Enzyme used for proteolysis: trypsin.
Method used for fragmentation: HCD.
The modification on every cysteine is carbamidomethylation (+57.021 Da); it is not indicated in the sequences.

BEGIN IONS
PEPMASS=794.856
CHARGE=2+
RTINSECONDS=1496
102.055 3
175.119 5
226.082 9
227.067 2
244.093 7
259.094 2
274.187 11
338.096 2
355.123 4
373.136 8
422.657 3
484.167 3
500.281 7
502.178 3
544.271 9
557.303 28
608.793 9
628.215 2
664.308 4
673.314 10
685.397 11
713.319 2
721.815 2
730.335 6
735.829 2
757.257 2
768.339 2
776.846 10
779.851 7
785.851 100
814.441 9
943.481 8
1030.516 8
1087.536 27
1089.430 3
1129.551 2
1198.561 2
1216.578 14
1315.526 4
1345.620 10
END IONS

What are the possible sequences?
(ac)-SNEEGSEEKGPEVR (confidence 0.99)

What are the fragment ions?
102.055: a1, 175.119: y1, 226.082: b2-H2O, 227.067: b2-NH3, 244.093: b2, 259.094: internal-EE, 274.187: y2, 355.123: b3-H2O, 373.136: b3, 484.167: b4-H2O, 500.281: y4, 502.178: b4, 544.271: y10++, 557.303: y5, 608.793: y11++, 628.215: b6-H2O, 664.308: y12-H2O++, 673.314: y12++, 685.397: y6, 721.815: y13-NH3++, 730.335: y13++, 757.257: b7-H2O, 785.851: precursor-H2O++, 814.441: y7, 943.481: y8, 1030.516: y9, 1087.536: y10, 1089.430: b10, 1198.561: y11-H2O, 1216.578: y11, 1315.526: b12, 1345.620: y12

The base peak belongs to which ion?
Peak m/z 785.851 -> precursor-H2O++: the whole peptide after loss of water.

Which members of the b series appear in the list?
b2, b3, b4, b10 and b12.